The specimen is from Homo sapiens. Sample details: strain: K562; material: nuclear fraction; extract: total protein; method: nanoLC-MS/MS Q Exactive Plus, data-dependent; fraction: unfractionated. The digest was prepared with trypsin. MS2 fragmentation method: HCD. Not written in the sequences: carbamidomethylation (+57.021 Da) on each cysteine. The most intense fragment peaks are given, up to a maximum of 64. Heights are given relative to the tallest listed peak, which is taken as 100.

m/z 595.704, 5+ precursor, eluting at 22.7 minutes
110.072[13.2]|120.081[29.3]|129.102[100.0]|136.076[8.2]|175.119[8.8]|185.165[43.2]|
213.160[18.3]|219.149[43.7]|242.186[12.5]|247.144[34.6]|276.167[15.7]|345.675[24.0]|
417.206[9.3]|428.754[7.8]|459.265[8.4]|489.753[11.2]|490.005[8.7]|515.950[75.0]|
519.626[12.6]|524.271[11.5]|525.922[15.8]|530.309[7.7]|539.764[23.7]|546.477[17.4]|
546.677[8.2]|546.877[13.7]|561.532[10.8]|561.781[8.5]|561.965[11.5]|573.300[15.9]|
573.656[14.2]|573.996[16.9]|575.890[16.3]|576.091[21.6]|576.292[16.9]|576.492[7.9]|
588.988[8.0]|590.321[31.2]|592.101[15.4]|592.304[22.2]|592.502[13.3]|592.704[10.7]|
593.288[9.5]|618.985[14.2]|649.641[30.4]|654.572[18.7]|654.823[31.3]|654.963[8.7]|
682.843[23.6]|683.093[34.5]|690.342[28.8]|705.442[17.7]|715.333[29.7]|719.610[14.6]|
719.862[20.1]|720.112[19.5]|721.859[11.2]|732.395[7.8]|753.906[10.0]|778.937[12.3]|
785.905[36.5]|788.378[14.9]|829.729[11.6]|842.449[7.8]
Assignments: 175.12 (y1 +R); 276.17 (y2 +T); 593.29 (y5 +STE); 690.34 (y6 +P); 345.68 (y6²⁺); 530.31 (y9²⁺ +KIK); 515.95 (y13³⁺); 573.30 (y15³⁺ +GD); 618.99 (y16³⁺ +H); 829.73 (y22³⁺); 546.48 (y24⁵⁺ +LK); 575.89 (y25⁵⁺ +F); 247.14 (b2 +VF); 732.40 (b6); 715.33 (b13²⁺); 219.15 (a2); 592.10 (p-H2O⁵⁺); 592.30 (p-NH3⁵⁺); 110.07 (immonium H); 120.08 (immonium F); 546.68 (y24⁵⁺+i); 546.88 (y24⁵⁺+2i); 576.09 (y25⁵⁺+i); 576.29 (y25⁵⁺+2i); 576.49 (y25⁵⁺+3i); 592.50 (p-NH3⁵⁺+i); 592.70 (p-NH3⁵⁺+2i)
Best candidate: VFLKEDTGETHGDTRNDKIKPSTETR - 90%
PTMs: none; Monoisotopic mass: 2973.4792 Da; Explained intensity: 43%; Source protein: Serum response factor-binding protein 1 (SRFBP1, Q8NEF9); Taxon: Homo sapiens; Neutral mass: 2973.484 Da